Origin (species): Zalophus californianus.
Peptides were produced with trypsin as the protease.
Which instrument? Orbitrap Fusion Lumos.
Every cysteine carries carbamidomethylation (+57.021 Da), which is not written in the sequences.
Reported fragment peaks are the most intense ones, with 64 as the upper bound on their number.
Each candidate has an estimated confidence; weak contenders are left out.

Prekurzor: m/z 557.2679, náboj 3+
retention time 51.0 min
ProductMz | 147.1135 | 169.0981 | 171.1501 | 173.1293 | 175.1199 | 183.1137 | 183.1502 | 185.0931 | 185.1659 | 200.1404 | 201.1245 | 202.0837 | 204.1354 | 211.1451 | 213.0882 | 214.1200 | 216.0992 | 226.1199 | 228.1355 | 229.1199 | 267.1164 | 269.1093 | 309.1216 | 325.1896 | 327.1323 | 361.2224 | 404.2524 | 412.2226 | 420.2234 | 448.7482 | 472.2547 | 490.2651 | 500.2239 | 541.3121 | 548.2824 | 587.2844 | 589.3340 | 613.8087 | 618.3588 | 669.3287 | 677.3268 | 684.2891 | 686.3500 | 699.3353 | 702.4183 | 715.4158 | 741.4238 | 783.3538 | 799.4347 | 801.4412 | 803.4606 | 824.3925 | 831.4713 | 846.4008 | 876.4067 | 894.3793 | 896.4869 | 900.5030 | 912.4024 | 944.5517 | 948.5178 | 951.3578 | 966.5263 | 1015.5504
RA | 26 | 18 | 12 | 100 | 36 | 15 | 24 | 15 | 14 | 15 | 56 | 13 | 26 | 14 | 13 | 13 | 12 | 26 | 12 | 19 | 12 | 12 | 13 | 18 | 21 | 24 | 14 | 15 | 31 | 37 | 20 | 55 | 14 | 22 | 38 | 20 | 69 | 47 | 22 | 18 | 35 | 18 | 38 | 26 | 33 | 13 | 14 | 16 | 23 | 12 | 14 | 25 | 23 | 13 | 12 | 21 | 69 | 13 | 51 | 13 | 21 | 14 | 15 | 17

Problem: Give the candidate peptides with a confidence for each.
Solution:
- APGSASEVFFEQGSTR (0.99)

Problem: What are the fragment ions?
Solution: b2 169.0981, y1 175.1199, b3 226.1199, y4 420.2234, y5 548.2824, y6 677.3268, b8 699.3353, y7 824.3925, b9 846.4008
Likely also present: ETNLDSLPLVDTHSK (3+, m/z 556.95): y1 147.1135, y4 472.2547, y5 587.2844, y6 686.3500, y7 799.4347, y8 896.4869